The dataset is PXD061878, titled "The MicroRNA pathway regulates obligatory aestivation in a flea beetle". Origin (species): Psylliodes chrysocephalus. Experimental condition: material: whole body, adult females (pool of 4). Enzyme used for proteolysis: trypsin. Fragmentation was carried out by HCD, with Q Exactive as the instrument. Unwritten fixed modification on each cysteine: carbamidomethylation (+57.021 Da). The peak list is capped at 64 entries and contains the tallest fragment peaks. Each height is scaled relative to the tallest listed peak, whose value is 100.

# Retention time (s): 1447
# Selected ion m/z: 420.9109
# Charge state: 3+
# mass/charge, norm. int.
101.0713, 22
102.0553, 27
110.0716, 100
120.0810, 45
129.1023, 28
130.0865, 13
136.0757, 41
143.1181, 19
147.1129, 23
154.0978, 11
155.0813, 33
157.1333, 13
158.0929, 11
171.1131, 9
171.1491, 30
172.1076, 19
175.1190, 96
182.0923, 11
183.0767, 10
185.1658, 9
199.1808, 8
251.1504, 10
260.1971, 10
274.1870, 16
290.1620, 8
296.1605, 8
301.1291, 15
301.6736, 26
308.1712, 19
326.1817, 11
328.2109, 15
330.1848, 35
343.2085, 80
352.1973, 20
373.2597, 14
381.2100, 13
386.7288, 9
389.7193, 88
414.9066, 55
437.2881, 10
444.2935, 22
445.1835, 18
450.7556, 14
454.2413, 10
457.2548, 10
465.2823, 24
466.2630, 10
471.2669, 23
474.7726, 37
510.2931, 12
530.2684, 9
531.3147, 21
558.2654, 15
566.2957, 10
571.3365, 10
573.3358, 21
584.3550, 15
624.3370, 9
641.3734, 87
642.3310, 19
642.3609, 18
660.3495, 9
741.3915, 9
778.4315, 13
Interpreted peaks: 110.07 = imm. H, 175.12 = y1, 389.72 = y7²⁺, 641.37 = y6, 343.21 = y3, 414.91 = p-H2O³⁺, 474.77 = y9²⁺, 330.18 = b7-H2O²⁺, 301.67 = b6-H2O²⁺, 465.28 = b5-H2O, 471.27 = y4, 101.07 = a1, 531.31 = y10²⁺, 352.20 = b4-H2O, 143.12 = internal LG-CO, 172.11 = y3²⁺, 308.17 = internal GIH, 584.36 = y5, 450.76 = b9-H2O²⁺, 778.43 = y7, 381.21 = y7-NH3²⁺, 158.09 = y1-NH3, 326.18 = y3-NH3, 182.09 = b2-H2O, 251.15 = internal IH, 454.24 = y4-NH3, 183.08 = b2-NH3, 466.26 = b5-NH3, 386.73 = b8-H2O²⁺, 171.11 = internal LG, 660.35 = b7-NH3, 296.16 = b3-NH3
Call: QALGIHGLQPAR - confident
Modifications: none
Theoretical neutral mass: 1259.7099 Da
Precursor error: +0.8 ppm
Explained intensity: 63%
Observed mass: 1259.711 Da
Apparently also in the isolation window: HYSGLEEAVVR/3 at m/z 420.55, with 274.19 = y2, 301.13 = b2, 444.29 = y4, 445.18 = b4, 558.27 = b5, 573.34 = y5